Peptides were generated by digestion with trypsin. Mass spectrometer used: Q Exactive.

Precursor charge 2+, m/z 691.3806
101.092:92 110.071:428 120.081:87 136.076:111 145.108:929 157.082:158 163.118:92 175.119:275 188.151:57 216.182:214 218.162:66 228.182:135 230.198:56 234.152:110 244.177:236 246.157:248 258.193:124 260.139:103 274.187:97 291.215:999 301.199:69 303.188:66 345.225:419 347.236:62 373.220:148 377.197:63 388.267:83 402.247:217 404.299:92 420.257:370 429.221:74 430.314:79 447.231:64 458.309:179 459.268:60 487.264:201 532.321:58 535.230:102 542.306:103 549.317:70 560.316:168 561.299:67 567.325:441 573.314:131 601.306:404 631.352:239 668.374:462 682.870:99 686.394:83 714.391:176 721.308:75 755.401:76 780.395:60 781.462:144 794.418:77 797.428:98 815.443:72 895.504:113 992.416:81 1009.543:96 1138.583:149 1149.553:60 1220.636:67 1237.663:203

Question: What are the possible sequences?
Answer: [+144.1021]-VENNLTFEK[+144.1021] - near certain, 99%

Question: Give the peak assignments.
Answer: 291.215 y1, 145.108 cleaved tag, 668.374 y4, 567.325 y3, 345.225 a2, 601.306 b4, 420.257 y2, 244.177 b1, 402.247 y2-H2O, 216.182 a1, 487.264 b3, 714.391 b5, 1138.583 y8, 373.220 b2, 781.462 y5, 573.314 a4, 895.504 y6, 682.870 prec-NH3^2, 797.428 b6-H2O, 274.187 y1-NH3, 1009.543 y7, 120.081 imm F, 686.394 a5, 815.443 b6, 549.317 y3-H2O, 459.268 a3

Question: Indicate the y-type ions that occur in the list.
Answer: y1, y2, y3, y4, y5, y6, y7 and y8.

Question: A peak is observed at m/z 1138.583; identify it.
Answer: It is y8 at m/z 1138.583: the last 8 residues (ENNLTFEK), charge 1+.

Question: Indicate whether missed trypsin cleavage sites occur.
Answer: None present.

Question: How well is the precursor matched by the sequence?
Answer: Calculation gives m/z 691.3819, hence an error of -1.9 ppm.